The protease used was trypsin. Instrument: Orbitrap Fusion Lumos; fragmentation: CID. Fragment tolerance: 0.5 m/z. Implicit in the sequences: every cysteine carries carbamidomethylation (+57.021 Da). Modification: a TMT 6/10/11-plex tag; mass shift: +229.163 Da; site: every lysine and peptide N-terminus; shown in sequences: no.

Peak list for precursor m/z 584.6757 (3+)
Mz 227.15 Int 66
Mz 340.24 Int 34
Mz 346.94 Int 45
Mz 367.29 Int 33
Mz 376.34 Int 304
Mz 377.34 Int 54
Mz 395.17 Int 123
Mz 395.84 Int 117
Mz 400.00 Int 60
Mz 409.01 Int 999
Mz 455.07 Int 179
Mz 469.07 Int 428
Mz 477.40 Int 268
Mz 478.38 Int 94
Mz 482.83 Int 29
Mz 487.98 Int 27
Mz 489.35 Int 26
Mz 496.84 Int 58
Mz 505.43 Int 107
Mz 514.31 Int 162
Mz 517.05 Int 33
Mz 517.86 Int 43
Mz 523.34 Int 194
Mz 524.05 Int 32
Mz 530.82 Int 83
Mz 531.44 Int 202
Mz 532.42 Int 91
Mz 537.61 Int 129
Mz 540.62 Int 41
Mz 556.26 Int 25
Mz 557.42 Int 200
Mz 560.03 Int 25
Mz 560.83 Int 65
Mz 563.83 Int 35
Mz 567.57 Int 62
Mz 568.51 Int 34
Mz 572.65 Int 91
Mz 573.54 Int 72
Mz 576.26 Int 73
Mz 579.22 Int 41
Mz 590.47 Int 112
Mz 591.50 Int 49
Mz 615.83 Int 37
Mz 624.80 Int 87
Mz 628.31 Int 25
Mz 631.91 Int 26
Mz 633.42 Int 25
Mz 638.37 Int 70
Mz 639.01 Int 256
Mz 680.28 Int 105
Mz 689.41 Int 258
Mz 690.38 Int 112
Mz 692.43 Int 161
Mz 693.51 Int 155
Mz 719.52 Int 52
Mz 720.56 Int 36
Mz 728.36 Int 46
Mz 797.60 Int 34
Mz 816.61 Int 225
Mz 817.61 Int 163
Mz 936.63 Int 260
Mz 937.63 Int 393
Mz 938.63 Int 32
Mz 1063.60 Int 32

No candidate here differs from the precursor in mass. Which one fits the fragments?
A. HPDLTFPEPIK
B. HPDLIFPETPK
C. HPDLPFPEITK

Candidate C: HPDLPFPEITK. In terms of matched b and y ions, the counts are 9 for A, 7 for B and 17 for C.

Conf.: confident, 99%
Assigned peaks: 376.34 y1, 477.40 y2, 590.47 y3, 719.52 y4, 816.61 y5, 409.01 y5 2+, 530.82 y7 2+, 367.29 b1, 692.43 b4, 346.94 b4 2+, 395.17 b5 2+, 936.63 b6, 469.07 b6 2+, 638.37 b9 2+, 377.34 y1 isotope, 478.38 y2 isotope, 591.50 y3 isotope